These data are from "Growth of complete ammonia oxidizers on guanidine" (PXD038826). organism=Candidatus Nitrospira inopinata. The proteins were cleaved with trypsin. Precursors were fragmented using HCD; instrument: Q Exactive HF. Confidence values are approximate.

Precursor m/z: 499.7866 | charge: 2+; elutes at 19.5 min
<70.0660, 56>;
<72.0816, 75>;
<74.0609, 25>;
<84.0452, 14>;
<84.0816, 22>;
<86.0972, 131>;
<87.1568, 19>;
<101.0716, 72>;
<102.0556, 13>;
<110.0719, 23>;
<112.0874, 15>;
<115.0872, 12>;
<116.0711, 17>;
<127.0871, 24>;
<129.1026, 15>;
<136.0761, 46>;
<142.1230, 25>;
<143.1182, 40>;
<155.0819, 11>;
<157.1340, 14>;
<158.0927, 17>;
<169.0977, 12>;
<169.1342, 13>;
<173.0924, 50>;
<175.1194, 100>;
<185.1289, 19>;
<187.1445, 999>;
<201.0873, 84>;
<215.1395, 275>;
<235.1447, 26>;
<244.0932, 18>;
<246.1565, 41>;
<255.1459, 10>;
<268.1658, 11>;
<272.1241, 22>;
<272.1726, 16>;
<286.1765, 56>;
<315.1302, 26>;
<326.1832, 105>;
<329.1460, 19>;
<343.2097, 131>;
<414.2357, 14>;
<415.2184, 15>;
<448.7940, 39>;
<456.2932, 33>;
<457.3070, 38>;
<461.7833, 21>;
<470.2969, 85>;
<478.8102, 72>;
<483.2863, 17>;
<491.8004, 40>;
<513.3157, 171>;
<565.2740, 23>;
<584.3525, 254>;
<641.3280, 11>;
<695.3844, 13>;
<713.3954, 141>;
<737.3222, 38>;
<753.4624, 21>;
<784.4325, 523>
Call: TIAEAGIPAR
Posterior probability: 99%
PTMs: none; Formula: C43H75N13O14; Mass error: +3.0 ppm; Intensity explained: 78%; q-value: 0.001; Source protein: Bifunctional NAD(P)H-hydrate repair enzyme (nnr, A0A0S4KP27); Residues: 35-44; Species: Candidatus Nitrospira; Precursor neutral mass: 997.559 Da; Order taken from the database: T1-I2
Fragment matches: 187.1445: a2; 784.4325: y8; 215.1395: b2; 584.3525: y6; 513.3157: y5; 713.3954: y7; 86.0972: L/I immonium; 343.2097: y3; 326.1832: y3-17; 175.1194: y1; 201.0873: int(AE); 70.0660: P immonium; 286.1765: b3; 173.0924: int(AE-28); 246.1565: y2; 456.2932: y4; 74.0609: a1; 272.1241: int(AEA); 329.1460: int(AEAG); 185.1289: int(IA); 158.0927: y1-17; 112.0874: R-17 immonium; 415.2184: b4; 84.0452: E-18 immonium; 157.1340: int(IA-28); 695.3844: y7-18; 102.0556: E immonium; 169.0977: int(PA); 268.1658: b3-18